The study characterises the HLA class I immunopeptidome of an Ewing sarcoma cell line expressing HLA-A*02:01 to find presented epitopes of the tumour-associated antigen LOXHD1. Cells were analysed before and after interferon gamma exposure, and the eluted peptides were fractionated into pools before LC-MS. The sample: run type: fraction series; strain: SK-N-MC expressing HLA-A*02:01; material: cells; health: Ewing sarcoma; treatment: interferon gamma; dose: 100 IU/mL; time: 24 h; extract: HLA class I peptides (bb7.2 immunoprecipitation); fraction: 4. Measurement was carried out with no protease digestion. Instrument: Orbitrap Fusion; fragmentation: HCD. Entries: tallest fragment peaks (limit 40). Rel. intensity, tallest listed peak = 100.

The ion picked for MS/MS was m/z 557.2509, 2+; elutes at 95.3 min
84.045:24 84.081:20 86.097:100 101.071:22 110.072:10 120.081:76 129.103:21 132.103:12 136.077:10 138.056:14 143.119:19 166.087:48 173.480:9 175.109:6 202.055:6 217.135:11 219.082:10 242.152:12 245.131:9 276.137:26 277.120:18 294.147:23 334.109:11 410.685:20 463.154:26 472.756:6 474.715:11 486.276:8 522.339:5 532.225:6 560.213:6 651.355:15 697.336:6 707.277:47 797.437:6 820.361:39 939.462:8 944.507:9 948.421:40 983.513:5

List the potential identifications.
AM[Oxidation]DEPFLQF [99%]

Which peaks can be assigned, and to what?
84.045 is immonium E-H2O | 86.097 is immonium L/I | 101.071 is immonium Q | 120.081 is immonium F | 166.087 is y1 | 217.135 is int(PF-CO) | 219.082 is b2 | 242.152 is int(LQ) | 245.131 is int(PF) | 276.137 is y2-H2O | 277.120 is y2-NH3 | 294.147 is y2 | 334.109 is b3 | 463.154 is b4 | 486.276 is int(PFLQ) | 651.355 is y5 | 707.277 is b6 | 820.361 is b7 | 948.421 is b8

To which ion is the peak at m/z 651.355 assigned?
mz=651.355; ion=y5; description=the last 5 residues (PFLQF), charge 1+

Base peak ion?
Assignment for m/z 86.097: immonium L/I, i.e. the immonium ion of leucine or isoleucine.

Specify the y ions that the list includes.
y1, y2 and y5.